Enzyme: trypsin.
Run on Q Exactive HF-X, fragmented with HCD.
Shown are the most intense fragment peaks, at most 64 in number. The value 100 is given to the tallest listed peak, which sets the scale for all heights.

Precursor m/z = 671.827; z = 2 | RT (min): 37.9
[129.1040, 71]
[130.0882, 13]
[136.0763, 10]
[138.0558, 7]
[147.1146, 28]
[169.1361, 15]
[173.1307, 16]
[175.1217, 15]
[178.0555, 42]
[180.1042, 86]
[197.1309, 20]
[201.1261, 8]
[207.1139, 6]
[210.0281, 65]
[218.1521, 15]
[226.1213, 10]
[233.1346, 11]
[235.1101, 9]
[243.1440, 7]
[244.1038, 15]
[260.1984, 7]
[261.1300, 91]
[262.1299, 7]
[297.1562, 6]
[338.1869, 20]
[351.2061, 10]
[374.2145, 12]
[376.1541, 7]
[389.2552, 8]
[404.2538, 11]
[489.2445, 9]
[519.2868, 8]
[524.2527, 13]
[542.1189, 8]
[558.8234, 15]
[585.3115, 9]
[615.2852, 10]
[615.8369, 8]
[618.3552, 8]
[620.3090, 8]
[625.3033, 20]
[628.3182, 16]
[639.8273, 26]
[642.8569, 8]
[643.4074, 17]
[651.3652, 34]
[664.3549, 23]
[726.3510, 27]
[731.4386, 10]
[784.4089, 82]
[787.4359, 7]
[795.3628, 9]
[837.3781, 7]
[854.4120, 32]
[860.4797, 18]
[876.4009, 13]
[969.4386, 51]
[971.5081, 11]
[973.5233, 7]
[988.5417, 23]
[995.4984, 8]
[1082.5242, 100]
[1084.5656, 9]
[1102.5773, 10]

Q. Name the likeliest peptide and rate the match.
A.
* IM(+15.99)LDQTTGEYR (prob. 0.99)

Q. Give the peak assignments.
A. 175.1217 is y1 +R, 338.1869 is y2 +Y, 524.2527 is y4 +GE, 625.3033 is y5 +T, 726.3510 is y6 +T, 854.4120 is y7 +Q, 969.4386 is y8 +D, 1082.5242 is y9 +L, 615.2852 is y10++ +M(+15.99), 261.1300 is b2 +IM(+15.99), 374.2145 is b3 +L, 489.2445 is b4 +D, 837.3781 is y7-NH3, 197.1309 is b2-CH4SO, 233.1346 is a2, 639.8273 is parent-CH4SO++, 136.0763 is imm. Y

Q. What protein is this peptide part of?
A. Large ribosomal subunit protein bL32 (rpmF, A0AB35FXS0, Leuconostoc gelidum), residues 27 to 37.